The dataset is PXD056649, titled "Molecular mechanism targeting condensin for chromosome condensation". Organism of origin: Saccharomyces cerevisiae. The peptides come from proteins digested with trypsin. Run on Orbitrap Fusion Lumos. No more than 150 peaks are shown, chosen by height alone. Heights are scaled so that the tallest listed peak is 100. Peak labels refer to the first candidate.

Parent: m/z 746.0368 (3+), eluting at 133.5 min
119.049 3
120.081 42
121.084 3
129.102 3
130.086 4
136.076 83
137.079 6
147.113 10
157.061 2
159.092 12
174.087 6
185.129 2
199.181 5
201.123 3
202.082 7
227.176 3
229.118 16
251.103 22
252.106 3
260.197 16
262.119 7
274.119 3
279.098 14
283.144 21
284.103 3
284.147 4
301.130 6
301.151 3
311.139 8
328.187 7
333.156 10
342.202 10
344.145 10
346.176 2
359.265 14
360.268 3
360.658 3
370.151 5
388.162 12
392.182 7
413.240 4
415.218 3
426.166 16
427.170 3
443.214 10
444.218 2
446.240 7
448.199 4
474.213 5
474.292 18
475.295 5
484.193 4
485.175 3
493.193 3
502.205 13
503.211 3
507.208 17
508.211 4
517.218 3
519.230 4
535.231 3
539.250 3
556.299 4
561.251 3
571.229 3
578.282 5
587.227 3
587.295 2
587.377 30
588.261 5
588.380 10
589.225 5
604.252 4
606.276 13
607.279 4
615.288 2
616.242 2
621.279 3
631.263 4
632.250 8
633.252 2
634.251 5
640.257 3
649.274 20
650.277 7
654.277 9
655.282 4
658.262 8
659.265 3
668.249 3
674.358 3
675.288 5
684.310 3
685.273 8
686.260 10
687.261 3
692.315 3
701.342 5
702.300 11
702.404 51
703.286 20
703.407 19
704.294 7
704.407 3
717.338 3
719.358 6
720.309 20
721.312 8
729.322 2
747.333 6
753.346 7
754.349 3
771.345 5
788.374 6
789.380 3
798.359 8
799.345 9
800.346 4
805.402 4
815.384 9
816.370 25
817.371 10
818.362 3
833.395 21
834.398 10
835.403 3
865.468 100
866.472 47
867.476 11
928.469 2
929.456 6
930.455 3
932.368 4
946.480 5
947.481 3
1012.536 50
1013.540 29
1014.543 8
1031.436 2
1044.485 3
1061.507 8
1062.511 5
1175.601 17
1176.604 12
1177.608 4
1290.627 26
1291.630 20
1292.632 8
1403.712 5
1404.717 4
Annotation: y7 865.468; imm Y 136.076; y6 702.404; y8 1012.536; y7 isotope 866.472; imm F 120.081; y5 587.377; y8 isotope 1013.540; y10 1290.627; b7-NH3 816.370; int. DY-CO 251.103; int. YF-CO 283.144; b7 833.395; b6 720.309; b5 649.274; b6-NH3 703.286; y10 isotope 1291.630; y6 isotope 703.407; y4 474.292; int. YDLD 507.208; y9 1175.601; int. ID 229.118; y2 260.197; int. DYF 426.166; y3 359.265; int. DY 279.098; b4 502.205; imm W 159.092; y9 isotope 1176.604; b3 388.162; b6-H2O 702.300; y7 2nd isotope 867.476; b7-NH3 isotope 817.371; int. DLD 344.145; b7 isotope 834.398; int. LID 342.202; int. NFA 333.156; int. DLDV 443.214; y5 isotope 588.380; y1 147.113; b7-H2O 815.384; b6 isotope 721.312; int. YF 311.139; y10 2nd isotope 1292.632; b9 1061.507; b5-NH3 632.250; y8 2nd isotope 1014.543; b2 202.082; b5 isotope 650.277; int. IDY 392.182; int. NFAL 446.240; int. LDV 328.187; int. NF 262.119; b6-NH3 isotope 704.294; imm Y isotope 137.079; b8-NH3 929.456; int. WN 301.130; a2 174.087; b8 946.480; b3-H2O 370.151; y11 1403.712; y4 isotope 475.295; b9 isotope 1062.511; a4 474.213; int. LI-CO 199.181; b5-H2O 631.263; y9 2nd isotope 1177.608; int. WNF 448.199; y11 isotope 1404.717; int. YDLD isotope 508.211; y1-NH3 130.086; a7 805.402; int. ALID 413.240; int. YF-CO isotope 284.147; b4-H2O 484.193; y6 2nd isotope 704.407; int. DYF isotope 427.170; b8 isotope 947.481; b8-NH3 isotope 930.455; imm F isotope 121.084; int. ID-CO 201.123; b4 isotope 503.211; a6 692.315; int. SWNF 535.231; y1-H2O 129.102; b4-NH3 485.175; int. IDYF 539.250; int. LI 227.176; b7 2nd isotope 835.403; int. SW 274.119; y3 isotope 360.268; b9-NH3 1044.485; int. DY-CO isotope 252.106; a5 621.279; b5-NH3 isotope 633.252; b8-H2O 928.469; int. DLDV isotope 444.218; int. AL 185.129
Putative peptide: NSWNFALIDYFYDLDVLK
Certainty: 99%
Other contenders: none close
Elemental formula: C108H150N22O30 | Monoisotopic mass: 2235.0888 Da | Error: -0.1 ppm | Matched intensity: 84% | Cleavages seen: 16 of 17 | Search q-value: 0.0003 | Source protein: Condensin complex subunit 2 (BRN1, P38170) | Residues: 47-64 | Neutral mass: 2235.089 Da | Stretches of unproven order: N1-S2